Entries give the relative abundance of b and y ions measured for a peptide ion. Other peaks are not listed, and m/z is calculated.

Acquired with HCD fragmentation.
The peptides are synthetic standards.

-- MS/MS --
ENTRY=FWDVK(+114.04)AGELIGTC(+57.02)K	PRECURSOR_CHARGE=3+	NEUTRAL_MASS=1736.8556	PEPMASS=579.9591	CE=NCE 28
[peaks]
147.113 [6] y1
289.652 [9] y5++
307.143 [10] y2
334.155 [43] b2
346.194 [3] y6++
395.698 [3] b5++
408.191 [13] y3
449.182 [29] b3
465.213 [100] y4
524.248 [3] b8++
548.250 [9] b4
578.297 [77] y5
580.790 [7] b9++
595.814 [34] y10++
645.348 [17] y11++
691.381 [37] y6
702.861 [35] y12++
790.388 [7] b5
795.901 [16] y13++
820.423 [13] y7
861.425 [8] b6
877.445 [42] y8
918.447 [3] b7
948.482 [42] y9
1047.489 [15] b8
1160.573 [12] b9
1190.620 [6] y10

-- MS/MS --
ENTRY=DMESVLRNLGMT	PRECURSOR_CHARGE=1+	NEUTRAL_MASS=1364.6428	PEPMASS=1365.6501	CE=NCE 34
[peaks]
247.075 [8] b2
376.117 [15] b3
463.149 [18] b4
562.218 [13] b5
675.302 [9] b6
691.356 [9] y6
804.440 [7] y7
831.403 [35] b7
903.508 [5] y8
945.446 [13] b8
990.540 [50] y9
1058.530 [5] b9
1115.551 [4] b10
1119.583 [4] y10
1246.592 [20] b11
1250.623 [100] y11

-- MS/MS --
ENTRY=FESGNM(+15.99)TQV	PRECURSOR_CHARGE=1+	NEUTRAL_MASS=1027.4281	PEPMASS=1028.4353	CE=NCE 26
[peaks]
246.145 [13] y2
277.118 [7] b2
347.193 [14] y3
364.150 [3] b3
494.228 [32] y4
535.215 [16] b5
608.271 [18] y5
682.250 [74] b6
752.324 [100] y7
783.298 [53] b7
881.367 [6] y8
911.356 [84] b8